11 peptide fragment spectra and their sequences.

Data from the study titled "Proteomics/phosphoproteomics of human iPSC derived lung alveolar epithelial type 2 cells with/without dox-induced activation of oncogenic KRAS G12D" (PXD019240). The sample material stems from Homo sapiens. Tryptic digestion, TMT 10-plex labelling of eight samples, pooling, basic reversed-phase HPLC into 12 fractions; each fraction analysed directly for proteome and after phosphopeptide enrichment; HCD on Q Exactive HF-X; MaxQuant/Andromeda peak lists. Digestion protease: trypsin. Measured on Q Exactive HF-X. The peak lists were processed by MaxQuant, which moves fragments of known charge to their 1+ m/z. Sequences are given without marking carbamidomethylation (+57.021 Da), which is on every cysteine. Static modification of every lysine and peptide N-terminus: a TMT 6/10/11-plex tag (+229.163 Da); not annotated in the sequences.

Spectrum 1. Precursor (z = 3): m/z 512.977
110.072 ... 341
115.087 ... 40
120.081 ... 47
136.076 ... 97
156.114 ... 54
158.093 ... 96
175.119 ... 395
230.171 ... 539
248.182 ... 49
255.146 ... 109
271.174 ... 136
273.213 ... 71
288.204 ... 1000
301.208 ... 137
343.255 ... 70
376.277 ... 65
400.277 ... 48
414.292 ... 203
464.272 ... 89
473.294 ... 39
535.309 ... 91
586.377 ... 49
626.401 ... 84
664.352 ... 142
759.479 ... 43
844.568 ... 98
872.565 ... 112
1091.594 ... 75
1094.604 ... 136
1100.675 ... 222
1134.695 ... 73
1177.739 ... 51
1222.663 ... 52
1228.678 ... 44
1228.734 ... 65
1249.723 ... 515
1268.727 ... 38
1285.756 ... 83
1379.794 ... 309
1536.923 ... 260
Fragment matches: y1 +R = 175.119 | y2 +L = 288.204 | b1 +A = 301.208 | b2 +Y = 464.272 | b3 +A = 535.309 | b4 +E = 664.352 | b6 +LK = 1134.695 | b7 +D = 1249.723 | y1-NH3 = 158.093 | y2-NH3 = 271.174 | a1 = 273.213 | p = 1536.923 | int(KD) = 473.294 | int(LKD) = 586.377 | imm(Y) = 136.076 | intact tag = 230.171
Proposed sequence: AYAELKDLR - 0.99
Calculated monoisotopic mass: 1535.9077 Da
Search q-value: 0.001
Protein: Zinc finger protein 668 (ZNF668, Q96K58)
Protein positions: 204-212

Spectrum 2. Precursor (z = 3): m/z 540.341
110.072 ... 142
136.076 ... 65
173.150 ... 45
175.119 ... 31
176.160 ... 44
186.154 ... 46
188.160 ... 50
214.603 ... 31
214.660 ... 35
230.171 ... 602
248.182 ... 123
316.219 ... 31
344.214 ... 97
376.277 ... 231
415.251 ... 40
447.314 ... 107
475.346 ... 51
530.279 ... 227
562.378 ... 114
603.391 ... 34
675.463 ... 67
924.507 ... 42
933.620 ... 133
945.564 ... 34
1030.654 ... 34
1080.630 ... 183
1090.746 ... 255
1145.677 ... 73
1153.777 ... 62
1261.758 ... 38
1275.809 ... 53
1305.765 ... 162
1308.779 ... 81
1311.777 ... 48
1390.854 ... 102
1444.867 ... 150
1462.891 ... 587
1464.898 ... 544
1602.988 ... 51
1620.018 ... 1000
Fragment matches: y1 +K = 376.277 | y2 +V = 475.346 | y3 +S = 562.378 | y4 +L = 675.463 | y8 = 1275.809 | b1 +N = 344.214 | b2 +A = 415.251 | b3 +D = 530.279 | a1 = 316.219 | intact tag = 230.171
Proposed sequence: NADGKLSVK - 0.99
Calculated monoisotopic mass: 1618.0022 Da
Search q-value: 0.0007
Protein: Costars family protein ABRACL (ABRACL, Q9P1F3)
Protein positions: 21-29

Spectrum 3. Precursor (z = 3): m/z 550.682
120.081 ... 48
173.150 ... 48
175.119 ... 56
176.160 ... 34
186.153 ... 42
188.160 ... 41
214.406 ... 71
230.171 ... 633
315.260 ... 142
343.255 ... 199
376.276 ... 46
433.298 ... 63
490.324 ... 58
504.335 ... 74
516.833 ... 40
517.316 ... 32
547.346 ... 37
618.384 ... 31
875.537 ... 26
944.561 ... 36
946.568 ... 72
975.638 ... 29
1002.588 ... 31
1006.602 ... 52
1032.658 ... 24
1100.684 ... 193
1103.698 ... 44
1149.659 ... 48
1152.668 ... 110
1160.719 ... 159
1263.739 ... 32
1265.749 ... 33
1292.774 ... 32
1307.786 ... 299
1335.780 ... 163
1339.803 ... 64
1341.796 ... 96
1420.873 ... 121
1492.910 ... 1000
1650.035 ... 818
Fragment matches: y1 +K = 376.276 | y2 +G = 433.298 | y3 +A = 504.335 | y6 +GGK = 975.638 | y7 +G = 1032.658 | y7^2 = 516.833 | y8 +A = 1103.698 | y9 +G = 1160.719 | y10 +F = 1307.786 | b1 +L = 343.255 | b2 +F = 490.324 | b3 +G = 547.346 | b4 +A = 618.384 | a1 = 315.260 | p = 1650.035 | imm(F) = 120.081 | intact tag = 230.171
Proposed sequence: LFGAGGGKAGK - 0.99
Calculated monoisotopic mass: 1649.0233 Da
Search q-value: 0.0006
Protein: Charged multivesicular body protein 4b (CHMP4B, Q9H444)
Protein positions: 7-17

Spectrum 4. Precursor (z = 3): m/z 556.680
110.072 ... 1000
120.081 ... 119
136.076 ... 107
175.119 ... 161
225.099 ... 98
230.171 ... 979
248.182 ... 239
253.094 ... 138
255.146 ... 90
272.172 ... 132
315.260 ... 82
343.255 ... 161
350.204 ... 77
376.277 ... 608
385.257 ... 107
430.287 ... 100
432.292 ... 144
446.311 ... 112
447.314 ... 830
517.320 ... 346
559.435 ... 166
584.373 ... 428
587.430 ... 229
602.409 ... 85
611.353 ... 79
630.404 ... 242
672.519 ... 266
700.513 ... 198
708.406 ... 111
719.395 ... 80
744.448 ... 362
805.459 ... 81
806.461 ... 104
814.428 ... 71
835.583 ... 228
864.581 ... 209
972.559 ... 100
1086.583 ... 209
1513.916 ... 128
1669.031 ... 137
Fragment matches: y1 +R = 175.119 | y2 +P = 272.172 | y3 +L = 385.257 | y5 +PE = 611.353 | y6 +P = 708.406 | y7 +P = 805.459 | b1 +K = 587.430 | b2 +I = 700.513 | b3^2 +Y = 432.292 | y2-NH3 = 255.146 | a1 = 559.435 | a2 = 672.519 | a3 = 835.583 | imm(Y) = 136.076 | intact tag = 230.171
Proposed sequence: KIYPPPELPR - 0.99
Calculated monoisotopic mass: 1667.0176 Da
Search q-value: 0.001
Protein: G patch domain-containing protein 1 (GPATCH1, Q9BRR8)
Protein positions: 360-369

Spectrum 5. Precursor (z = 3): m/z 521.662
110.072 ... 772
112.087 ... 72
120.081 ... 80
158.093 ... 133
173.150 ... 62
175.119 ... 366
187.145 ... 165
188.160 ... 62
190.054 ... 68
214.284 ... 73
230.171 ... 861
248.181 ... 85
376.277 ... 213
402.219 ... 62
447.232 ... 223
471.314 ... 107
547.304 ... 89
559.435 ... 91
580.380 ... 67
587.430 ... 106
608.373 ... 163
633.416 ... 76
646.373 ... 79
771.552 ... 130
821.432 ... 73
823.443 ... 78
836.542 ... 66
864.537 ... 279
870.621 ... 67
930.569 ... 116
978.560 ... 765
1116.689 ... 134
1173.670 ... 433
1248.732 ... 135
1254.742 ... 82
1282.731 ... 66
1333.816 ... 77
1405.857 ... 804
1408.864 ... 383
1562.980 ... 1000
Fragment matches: y1 +K = 376.277 | y4 +SLG = 633.416 | b4 = 930.569 | p = 1562.980 | intact tag = 230.171
Proposed sequence: EVKDSLGK - 0.90
Calculated monoisotopic mass: 1561.9648 Da
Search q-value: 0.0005
Protein: Nucleolar transcription factor 1 (UBTF, P17480)
Protein positions: 225-232

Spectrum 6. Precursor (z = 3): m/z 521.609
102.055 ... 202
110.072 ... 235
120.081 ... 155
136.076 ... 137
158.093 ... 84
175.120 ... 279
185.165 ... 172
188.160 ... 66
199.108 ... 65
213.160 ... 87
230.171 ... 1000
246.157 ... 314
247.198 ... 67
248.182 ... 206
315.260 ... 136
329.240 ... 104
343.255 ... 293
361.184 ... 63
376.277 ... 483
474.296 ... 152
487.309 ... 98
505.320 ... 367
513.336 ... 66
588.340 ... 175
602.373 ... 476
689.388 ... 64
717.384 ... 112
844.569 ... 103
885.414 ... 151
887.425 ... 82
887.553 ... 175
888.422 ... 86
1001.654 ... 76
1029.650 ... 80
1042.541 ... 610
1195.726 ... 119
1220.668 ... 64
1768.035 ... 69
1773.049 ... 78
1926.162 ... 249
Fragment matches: y1 +K = 376.277 | y2 +E = 505.320 | y3 +P = 602.373 | b1 +I = 343.255 | b2 +M = 474.296 | b3 +N = 588.340 | b4 +E = 717.384 | y2-H2O = 487.309 | a1 = 315.260 | a4 = 689.388 | imm(E) = 102.055 | intact tag = 230.171
Proposed sequence: IMNEEDPEK - 0.99
Calculated monoisotopic mass: 1561.8064 Da
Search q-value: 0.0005
Protein: PAT complex subunit CCDC47 (CCDC47, Q96A33)
Protein positions: 444-452

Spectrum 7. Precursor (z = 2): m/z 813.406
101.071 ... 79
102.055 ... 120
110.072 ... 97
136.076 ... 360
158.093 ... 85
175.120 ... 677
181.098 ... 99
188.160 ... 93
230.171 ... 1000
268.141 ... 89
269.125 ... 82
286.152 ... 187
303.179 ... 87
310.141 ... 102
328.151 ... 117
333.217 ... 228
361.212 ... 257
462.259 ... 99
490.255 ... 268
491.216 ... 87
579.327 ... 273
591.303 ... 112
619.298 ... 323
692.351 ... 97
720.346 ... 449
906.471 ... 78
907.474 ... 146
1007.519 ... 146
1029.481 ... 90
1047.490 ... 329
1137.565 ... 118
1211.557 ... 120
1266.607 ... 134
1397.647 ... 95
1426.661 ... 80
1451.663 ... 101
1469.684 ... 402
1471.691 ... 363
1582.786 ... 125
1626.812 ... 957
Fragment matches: y1 +R = 175.120 | y2 +Q = 303.179 | y4 +YL = 579.327 | y7 +PTE = 906.471 | y8 +T = 1007.519 | b1 +M = 361.212 | b2 +E = 490.255 | b3 +E = 619.298 | b4 +T = 720.346 | b7 +PTE = 1047.490 | y1-NH3 = 158.093 | y2-NH3 = 286.152 | b7-H2O = 1029.481 | a1 = 333.217 | a2 = 462.259 | a3 = 591.303 | a4 = 692.351 | int(ETP-H2O) = 310.141 | int(ETP) = 328.151 | int(PTEY) = 491.216 | imm(Q) = 101.071 | imm(E) = 102.055 | imm(Y) = 136.076 | intact tag = 230.171
Proposed sequence: MEETPTEYLQR - 0.99
Calculated monoisotopic mass: 1624.7970 Da
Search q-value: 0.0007
Protein: ATP-binding cassette sub-family F member 1 (ABCF1, Q8NE71)
Protein positions: 703-713

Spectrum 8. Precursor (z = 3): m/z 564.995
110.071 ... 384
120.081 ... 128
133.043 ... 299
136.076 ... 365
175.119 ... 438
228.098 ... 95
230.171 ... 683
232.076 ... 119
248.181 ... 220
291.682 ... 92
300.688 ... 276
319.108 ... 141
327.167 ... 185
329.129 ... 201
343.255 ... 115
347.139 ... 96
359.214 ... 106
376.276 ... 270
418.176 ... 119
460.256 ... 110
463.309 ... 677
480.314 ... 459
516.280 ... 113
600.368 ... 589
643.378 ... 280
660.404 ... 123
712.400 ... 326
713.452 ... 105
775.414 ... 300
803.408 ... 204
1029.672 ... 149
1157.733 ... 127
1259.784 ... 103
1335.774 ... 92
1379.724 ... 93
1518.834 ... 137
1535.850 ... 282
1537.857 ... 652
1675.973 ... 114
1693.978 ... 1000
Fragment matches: y1 +R = 175.119 | b1 +E = 359.214 | b2 +T = 460.256 | b5 +VIK = 1029.672 | b6 +Q = 1157.733 | y3-NH3 = 418.176 | intact tag = 230.171
Proposed sequence: ETVIKQTMER - 0.90
Calculated monoisotopic mass: 1691.9646 Da
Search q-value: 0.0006
Protein: Translation machinery-associated protein 16 (TMA16, Q96EY4)
Protein positions: 110-119

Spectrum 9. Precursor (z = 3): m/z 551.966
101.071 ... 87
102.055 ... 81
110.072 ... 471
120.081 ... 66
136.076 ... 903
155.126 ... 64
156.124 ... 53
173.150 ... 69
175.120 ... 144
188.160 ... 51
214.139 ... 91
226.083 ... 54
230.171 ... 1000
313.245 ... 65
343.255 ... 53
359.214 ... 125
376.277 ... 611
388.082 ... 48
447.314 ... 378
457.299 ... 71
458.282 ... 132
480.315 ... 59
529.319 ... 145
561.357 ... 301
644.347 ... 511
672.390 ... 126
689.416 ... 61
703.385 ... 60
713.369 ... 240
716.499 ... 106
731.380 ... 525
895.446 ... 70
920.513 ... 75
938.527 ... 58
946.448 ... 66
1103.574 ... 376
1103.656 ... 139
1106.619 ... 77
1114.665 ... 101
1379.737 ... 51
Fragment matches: y1 +K = 376.277 | y2 +A = 447.314 | y3 +N = 561.357 | y4 +Q = 689.416 | b1 +E = 359.214 | b2 +V = 458.282 | b3 +A = 529.319 | b4 +D = 644.347 | b5 +S = 731.380 | y4-NH3 = 672.390 | b5-H2O = 713.369 | a5 = 703.385 | imm(Q) = 101.071 | imm(E) = 102.055 | imm(Y) = 136.076 | intact tag = 230.171
Proposed sequence: EVADSYAQNAK - 0.99
Calculated monoisotopic mass: 1652.8775 Da
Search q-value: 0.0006
Protein: STING ER exit protein (STEEP1, Q9H5V9)
Protein positions: 173-183

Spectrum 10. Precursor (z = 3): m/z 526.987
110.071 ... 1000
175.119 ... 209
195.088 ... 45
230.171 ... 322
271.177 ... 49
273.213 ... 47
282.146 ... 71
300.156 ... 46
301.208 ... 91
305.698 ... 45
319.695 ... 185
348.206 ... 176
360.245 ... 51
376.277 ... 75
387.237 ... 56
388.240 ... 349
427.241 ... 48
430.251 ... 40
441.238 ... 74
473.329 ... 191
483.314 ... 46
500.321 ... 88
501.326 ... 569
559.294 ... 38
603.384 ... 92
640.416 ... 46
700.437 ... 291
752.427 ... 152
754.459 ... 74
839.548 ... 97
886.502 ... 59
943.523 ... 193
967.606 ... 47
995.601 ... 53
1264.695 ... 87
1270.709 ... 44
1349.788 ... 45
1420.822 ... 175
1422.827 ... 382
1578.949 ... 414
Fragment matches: y1 +K = 376.277 | b1 +A = 301.208 | b2 +E = 430.251 | b3 +E = 559.294 | a1 = 273.213 | p = 1578.949 | intact tag = 230.171
Proposed sequence: AEETWKK - 0.90
Calculated monoisotopic mass: 1577.9386 Da
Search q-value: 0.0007
Protein: Intermembrane lipid transfer protein VPS13C (VPS13C, Q709C8)
Protein positions: 763-769

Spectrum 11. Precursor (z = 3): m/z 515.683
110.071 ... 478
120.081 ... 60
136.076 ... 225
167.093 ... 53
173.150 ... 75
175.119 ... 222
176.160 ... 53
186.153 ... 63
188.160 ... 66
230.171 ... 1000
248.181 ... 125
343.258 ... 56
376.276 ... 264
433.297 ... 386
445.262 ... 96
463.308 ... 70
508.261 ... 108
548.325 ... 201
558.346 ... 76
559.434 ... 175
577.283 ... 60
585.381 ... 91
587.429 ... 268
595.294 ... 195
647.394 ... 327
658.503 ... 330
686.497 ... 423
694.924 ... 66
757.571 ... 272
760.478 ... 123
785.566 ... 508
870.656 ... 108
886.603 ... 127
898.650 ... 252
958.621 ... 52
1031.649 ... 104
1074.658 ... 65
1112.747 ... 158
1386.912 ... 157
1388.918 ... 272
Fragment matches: y1 +K = 376.276 | y2 +G = 433.297 | y3 +D = 548.325 | y4 +V = 647.394 | y5 +L = 760.478 | y7 +VV = 958.621 | b1 +K = 587.429 | b2 +V = 686.497 | b3 +V = 785.566 | b4 +L = 898.650 | b6 +VD = 1112.747 | a1 = 559.434 | a2 = 658.503 | a3 = 757.571 | a4 = 870.656 | intact tag = 230.171
Proposed sequence: KVVLVDGK - 0.99
Calculated monoisotopic mass: 1544.0270 Da
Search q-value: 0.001
Protein: Ankyrin repeat and SAM domain-containing protein 1A (ANKS1A, Q92625)
Protein positions: 465-472